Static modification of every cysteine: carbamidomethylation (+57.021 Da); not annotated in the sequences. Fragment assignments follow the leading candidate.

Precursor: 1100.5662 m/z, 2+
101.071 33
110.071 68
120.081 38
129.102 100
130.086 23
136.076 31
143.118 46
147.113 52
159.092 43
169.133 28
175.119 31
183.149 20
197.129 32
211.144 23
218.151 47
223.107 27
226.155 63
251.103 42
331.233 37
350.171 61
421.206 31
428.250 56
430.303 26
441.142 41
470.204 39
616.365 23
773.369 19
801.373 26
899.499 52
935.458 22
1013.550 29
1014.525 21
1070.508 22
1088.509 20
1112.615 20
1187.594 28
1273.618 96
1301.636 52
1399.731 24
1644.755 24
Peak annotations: 110.07 (H immonium); 129.10 (y1-H2O+); 130.09 (y1-NH3+); 136.08 (Y immonium); 147.11 (y1+); 159.09 (W immonium); 218.15 (y2+); 223.11 (a2+); 251.10 (b2+); 331.23 (y3+); 350.17 (b3+); 421.21 (b4+); 430.30 (y4+); 470.20 (int. PWGE); 616.37 (y6+); 773.37 (a7+); 801.37 (b7+); 899.50 (y8+); 935.46 (b17++); 1013.55 (y9+); 1070.51 (b10-H2O+); 1088.51 (b10+); 1112.62 (y10+); 1187.59 (b11+); 1301.64 (b12+); 1399.73 (y13+)
Top candidate: SYVAWGHSTVVNPWGEVLAK, 99%
Mods: none
Calculated mass: 2199.1113 Da
Precursor mass error: +3.0 ppm
Bond coverage: 12 of 19
From protein: Omega-amidase NIT2 (NIT2, Q9NQR4)
Protein's organism: Homo sapiens
Precursor neutral mass: 2199.118 Da
Residues the ladder does not order: S1-Y2, W5-H7, S8-V10, P13-W14, G15-E16

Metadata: The sample derives from Homo sapiens. Sample details: run type: fraction series; strain: HCCLM3; material: cells; health: hepatocellular carcinoma; method: Q Exactive, data-dependent LC-MS/MS. Fragmentation technique: HCD.